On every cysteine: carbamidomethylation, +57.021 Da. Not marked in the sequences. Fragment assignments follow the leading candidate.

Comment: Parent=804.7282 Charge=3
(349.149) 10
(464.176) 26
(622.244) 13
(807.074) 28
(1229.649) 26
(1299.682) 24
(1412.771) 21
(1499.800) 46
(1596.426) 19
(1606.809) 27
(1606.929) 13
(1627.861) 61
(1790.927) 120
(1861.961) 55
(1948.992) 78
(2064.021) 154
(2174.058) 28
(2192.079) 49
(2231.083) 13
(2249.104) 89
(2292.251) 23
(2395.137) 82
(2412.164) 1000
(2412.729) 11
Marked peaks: y11 = 1299.682 | y12 +I = 1412.771 | y13 +S = 1499.800 | y14 +Q = 1627.861 | y15 +Y = 1790.927 | y16 +A = 1861.961 | y17 +S = 1948.992 | y18 +D = 2064.021 | y19 +Q = 2192.079 | y20 +G = 2249.104 | b3 +YGQ = 349.149 | b4 +D = 464.176 | b6 +SA = 622.244 | y19-H2O = 2174.058 | y20-H2O = 2231.083 | precursor = 2412.164
Match: YGQDSAYQSIAHYRPISNVSR, probability 0.99
Modifications: none
Monoisotopic mass: 2411.1618 Da
Share of listed intensity explained: 89%
Bond coverage: 10 of 20
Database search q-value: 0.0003
Protein's organism: Mus musculus

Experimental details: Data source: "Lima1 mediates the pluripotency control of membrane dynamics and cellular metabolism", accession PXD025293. Derived from Mus musculus. Sample details: treatment: proximity-dependent biotinylation of Lima1 interactors; extract: anti-biotin antibody enrichment of biotinylated peptides. The digestion used trypsin. Run on timsTOF Pro. Note that fragments of known charge are reported as if singly charged.